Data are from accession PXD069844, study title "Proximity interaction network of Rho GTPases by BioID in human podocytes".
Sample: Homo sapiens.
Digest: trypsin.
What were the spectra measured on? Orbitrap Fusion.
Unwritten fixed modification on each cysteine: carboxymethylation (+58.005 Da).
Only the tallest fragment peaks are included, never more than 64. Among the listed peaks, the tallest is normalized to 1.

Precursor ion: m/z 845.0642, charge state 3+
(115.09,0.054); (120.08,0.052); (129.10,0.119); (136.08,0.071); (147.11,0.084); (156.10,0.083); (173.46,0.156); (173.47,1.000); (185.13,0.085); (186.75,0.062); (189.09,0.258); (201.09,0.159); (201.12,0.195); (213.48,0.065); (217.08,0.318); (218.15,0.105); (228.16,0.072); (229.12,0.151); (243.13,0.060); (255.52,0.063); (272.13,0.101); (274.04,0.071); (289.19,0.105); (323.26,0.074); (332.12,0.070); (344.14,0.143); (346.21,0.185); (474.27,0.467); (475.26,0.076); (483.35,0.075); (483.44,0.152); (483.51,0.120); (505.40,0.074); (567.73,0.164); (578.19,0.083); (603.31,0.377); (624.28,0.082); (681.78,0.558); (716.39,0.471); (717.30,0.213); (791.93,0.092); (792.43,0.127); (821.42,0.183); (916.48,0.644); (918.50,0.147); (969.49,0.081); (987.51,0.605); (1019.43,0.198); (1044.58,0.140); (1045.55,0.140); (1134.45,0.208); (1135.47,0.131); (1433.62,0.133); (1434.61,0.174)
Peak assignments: [(129.10, "y1-18"), (147.11, "y1"), (185.13, "internal-AL"), (189.09, "a2"), (201.09, "internal-AE"), (201.12, "y2-17"), (217.08, "b2"), (218.15, "y2"), (229.12, "internal-DI"), (243.13, "internal-EI"), (272.13, "internal-AAE"), (289.19, "y3"), (346.21, "y4"), (474.27, "y6"), (567.73, "b10^2"), (603.31, "y7"), (681.78, "b12^2"), (716.39, "y8"), (717.30, "b13^2"), (916.48, "y10"), (987.51, "y11"), (1019.43, "b9"), (1134.45, "b10")]
Candidate: SEDS[Formyl]TKDDIDLDALAAEIEGAGAAK (moderate, 65%); or SEDST[Formyl]KDDIDLDALAAEIEGAGAAK (very weak, 20%)
Positional isomers that this scan does not fully resolve.